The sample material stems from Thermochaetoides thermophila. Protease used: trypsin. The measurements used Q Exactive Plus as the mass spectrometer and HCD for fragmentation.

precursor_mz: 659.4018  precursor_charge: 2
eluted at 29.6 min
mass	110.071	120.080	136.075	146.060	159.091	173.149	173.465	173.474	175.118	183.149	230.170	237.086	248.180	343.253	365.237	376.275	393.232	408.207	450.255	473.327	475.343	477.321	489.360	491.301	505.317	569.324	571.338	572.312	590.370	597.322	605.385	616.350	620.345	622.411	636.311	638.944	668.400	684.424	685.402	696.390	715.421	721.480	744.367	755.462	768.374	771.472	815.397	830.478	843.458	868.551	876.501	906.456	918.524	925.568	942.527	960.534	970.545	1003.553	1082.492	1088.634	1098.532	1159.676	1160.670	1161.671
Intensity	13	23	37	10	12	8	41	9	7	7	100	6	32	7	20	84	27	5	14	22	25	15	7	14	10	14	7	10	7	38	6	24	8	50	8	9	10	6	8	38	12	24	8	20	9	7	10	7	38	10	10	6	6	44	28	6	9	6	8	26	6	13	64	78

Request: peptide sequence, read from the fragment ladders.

Precursor: m/z 659.4018; charge: 2+; neutral mass: 1316.789 Da.

With water plus a proton (19.018) as the starting point, the y ladder from the C-terminus reads:
y1 376.275: +357.257 = K(+229.16)
y2 475.343: +99.068 = V
y3 622.411: +147.068 = F
y4 721.480: +99.069 = V
y5 868.551: +147.071 = F
y6 925.568: +57.017 = G
MH+ - last y ion: 392.23 = Y with the terminal +229.16

b series (read from the N-terminus; start 1.007, a proton):
b1 393.232: +392.225 = Y with the terminal +229.16
b2 450.255: +57.023 = G
b3 597.322: +147.067 = F
b4 696.390: +99.068 = V
b5 843.458: +147.068 = F
b6 942.527: +99.069 = V
From the end of the b ladder to the whole peptide (MH+, less water): 357.26 = K(+229.16)

Peptide matched to the spectrum: (tmt)-YGFVFVK(tmt), computed mass 1316.790 Da.

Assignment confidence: 99%
Labelled peaks: {"230.170": "cleaved tag", "376.275": "y_1", "622.411": "y_3", "925.568": "y_6", "696.390": "b_4", "597.322": "b_3", "843.458": "b_5", "136.075": "immonium Y", "942.527": "b_6", "393.232": "b_1", "475.343": "y_2", "721.480": "y_4", "120.080": "immonium F", "365.237": "a_1", "450.255": "b_2", "569.324": "a_3", "668.400": "a_4", "868.551": "y_5", "605.385": "y_3-NH3"}